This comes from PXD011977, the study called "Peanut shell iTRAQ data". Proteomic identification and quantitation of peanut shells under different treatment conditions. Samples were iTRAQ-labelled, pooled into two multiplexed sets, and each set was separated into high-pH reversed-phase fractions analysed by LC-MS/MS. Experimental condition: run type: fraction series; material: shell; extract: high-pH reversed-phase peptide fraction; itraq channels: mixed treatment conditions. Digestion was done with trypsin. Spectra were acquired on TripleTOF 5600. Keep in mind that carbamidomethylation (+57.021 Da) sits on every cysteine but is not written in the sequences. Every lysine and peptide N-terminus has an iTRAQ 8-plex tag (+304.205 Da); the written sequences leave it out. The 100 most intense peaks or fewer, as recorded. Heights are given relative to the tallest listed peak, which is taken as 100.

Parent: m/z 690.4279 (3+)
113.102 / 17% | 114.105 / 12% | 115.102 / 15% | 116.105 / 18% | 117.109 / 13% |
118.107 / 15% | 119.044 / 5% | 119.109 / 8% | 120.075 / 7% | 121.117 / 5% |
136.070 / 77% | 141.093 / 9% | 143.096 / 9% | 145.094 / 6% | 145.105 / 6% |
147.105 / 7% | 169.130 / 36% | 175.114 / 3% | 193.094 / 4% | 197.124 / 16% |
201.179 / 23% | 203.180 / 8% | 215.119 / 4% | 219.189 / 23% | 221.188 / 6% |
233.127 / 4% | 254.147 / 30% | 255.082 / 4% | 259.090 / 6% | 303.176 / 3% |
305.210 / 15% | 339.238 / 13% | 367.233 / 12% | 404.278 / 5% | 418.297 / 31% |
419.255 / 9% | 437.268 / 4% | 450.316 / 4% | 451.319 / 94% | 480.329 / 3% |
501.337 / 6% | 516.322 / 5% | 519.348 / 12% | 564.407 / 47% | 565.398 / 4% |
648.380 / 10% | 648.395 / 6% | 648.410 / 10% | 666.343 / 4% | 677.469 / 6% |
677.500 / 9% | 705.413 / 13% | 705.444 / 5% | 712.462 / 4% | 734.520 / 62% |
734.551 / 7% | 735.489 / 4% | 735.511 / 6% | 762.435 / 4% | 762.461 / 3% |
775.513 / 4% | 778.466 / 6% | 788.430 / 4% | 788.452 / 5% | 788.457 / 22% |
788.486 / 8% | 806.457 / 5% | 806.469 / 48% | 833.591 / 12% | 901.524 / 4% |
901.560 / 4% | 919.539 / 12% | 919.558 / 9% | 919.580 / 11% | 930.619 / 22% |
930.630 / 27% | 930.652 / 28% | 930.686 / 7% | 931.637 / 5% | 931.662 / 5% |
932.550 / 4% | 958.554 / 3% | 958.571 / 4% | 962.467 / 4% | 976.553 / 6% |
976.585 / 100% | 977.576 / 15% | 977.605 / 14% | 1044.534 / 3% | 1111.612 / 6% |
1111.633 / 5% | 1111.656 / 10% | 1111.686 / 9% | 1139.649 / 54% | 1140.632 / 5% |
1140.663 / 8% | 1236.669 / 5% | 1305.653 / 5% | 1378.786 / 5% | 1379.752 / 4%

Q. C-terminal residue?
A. That is lysine (K).

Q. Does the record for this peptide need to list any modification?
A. No, nothing to report.

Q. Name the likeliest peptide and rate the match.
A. LTEGTLGYPVGLIK
Match confidence: 0.99

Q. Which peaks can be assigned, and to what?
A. reporter ion at 113.10, reporter ion at 114.11, reporter ion at 115.10, reporter ion at 116.11, reporter ion at 117.11, reporter ion at 118.11, reporter ion at 119.11, reporter ion at 121.12, int PVGL at 367.23, b1 at 418.30, y1 at 451.32, b2-H2O at 501.34, b2 at 519.35, y2 at 564.41, b3 at 648.38, y3 at 677.50, b4 at 705.41, y4 at 734.52, a5 at 778.47, b5-H2O at 788.45, b5 at 806.46, y5 at 833.59, b6-H2O at 901.52, b6 at 919.54, y6 at 930.63, y6 isotope at 931.64, b7-H2O at 958.55, b7 at 976.55, a8 at 1111.63, b8 at 1139.65, b9 at 1236.67

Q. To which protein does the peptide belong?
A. Benzyl alcohol O-benzoyltransferase (Ahy_A09g044343, A0A445BJY0), residues 327 to 340 (shared; other genes: 2).

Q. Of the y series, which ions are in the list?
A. y1, y2, y3, y4, y5 and y6.